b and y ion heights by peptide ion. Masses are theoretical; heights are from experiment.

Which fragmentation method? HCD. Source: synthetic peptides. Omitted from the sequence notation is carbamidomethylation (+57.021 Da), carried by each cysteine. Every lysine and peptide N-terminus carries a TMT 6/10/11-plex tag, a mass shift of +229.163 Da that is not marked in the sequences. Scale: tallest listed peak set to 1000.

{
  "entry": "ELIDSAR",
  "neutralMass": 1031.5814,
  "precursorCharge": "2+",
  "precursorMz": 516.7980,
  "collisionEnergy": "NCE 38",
  "Mz": [175.119, 246.156, 333.188, 359.213, 448.215, 472.297, 561.299, 585.381, 674.383, 700.408, 787.440, 858.477],
  "rel": [553, 43, 1000, 255, 43, 277, 64, 170, 170, 724, 170, 85],
  "assignment": ["y1", "y2", "y3", "b1", "y4", "b2", "y5", "b3", "y6", "b4", "b5", "b6"]
}

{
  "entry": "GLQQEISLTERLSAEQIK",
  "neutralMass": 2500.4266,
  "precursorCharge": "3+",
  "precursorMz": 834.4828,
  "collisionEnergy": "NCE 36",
  "Mz": [287.192, 376.276, 400.276, 489.360, 528.334, 587.361, 617.418, 651.883, 656.393, 702.406, 742.917, 746.461, 758.948, 785.435, 802.464, 817.498, 842.975, 859.006, 878.494, 898.520, 904.530, 923.528, 943.015, 985.552, 987.557, 1007.044, 1017.614, 1051.586, 1063.586, 1098.636, 1108.128, 1199.683, 1328.726],
  "rel": [122, 561, 159, 171, 146, 159, 159, 49, 110, 61, 110, 110, 37, 281, 1000, 146, 37, 159, 37, 159, 195, 85, 134, 110, 134, 146, 159, 134, 122, 98, 61, 49, 61],
  "assignment": ["b1", "y1", "b2", "y2", "b3", "y8(2+)", "y3", "y9(2+)", "b4", "y10(2+)", "b11(2+)", "y4", "y11(2+)", "b5", "y12(2+)", "y5", "b13(2+)", "y13(2+)", "b14(2+)", "b6", "y6", "y14(2+)", "b15(2+)", "b7", "y15(2+)", "b16(2+)", "y7", "y16(2+)", "b17(2+)", "b8", "y17(2+)", "b9", "b10"]
}

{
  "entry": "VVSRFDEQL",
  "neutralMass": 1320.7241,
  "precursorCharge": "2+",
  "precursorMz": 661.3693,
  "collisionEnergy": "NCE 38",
  "Mz": [132.102, 260.160, 329.239, 336.224, 409.758, 428.307, 467.271, 515.339, 531.793, 595.822, 807.400, 894.432, 933.536, 993.500, 1062.578],
  "rel": [40, 40, 220, 110, 20, 150, 1000, 60, 300, 200, 20, 60, 20, 160, 20],
  "assignment": ["y1", "y2", "b1", "b4(2+)", "b5(2+)", "b2", "b6(2+)", "b3", "b7(2+)", "b8(2+)", "y6", "y7", "b6", "y8", "b7"]
}